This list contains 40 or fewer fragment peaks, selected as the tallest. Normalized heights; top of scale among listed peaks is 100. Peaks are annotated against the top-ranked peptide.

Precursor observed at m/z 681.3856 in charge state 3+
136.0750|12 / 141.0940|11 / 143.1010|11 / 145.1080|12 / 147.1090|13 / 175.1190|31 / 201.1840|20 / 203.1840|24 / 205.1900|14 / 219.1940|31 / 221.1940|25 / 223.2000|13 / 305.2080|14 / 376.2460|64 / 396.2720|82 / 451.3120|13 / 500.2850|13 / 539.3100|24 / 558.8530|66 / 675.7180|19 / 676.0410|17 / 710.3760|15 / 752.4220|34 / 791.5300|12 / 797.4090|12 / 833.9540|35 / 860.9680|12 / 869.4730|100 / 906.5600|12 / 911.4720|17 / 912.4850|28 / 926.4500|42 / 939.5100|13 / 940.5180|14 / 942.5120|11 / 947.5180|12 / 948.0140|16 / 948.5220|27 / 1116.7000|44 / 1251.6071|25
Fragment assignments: 136.0750 = immonium Y, 175.1190 = y1, 376.2460 = b1, 396.2720 = y4++, 539.3100 = b2, 558.8530 = y7++, 675.7180 = precursor-NH3+++, 710.3760 = b4, 752.4220 = y11++, 791.5300 = y4, 797.4090 = b5, 833.9540 = y12++, 906.5600 = y5, 926.4500 = b6, 1116.7000 = y7, 1251.6071 = b9
Top hit: [+304.2054]-AYGNSEPLDIAK[+304.2054]R (99%)
Modifications: an iTRAQ 8-plex tag on the N-terminus and an iTRAQ 8-plex tag on K12
Formula: C76[13C]14H148N24[15N]2O27
Theoretical neutral mass: 2041.1418 Da
Share of listed intensity explained: 52%
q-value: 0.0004
Protein: Uncharacterized protein (PHATRDRAFT_55162, B7GDF5)

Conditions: Species of origin: Phaeodactylum tricornutum. Trypsin digestion, iTRAQ 8-plex labelling, fractionation, IMAC phosphopeptide enrichment for phospho runs, LC-MS/MS on LTQ Orbitrap Velos or Velos Pro. Sample details: material: cells. Proteolysis: trypsin. Source instrument: LTQ Orbitrap Velos.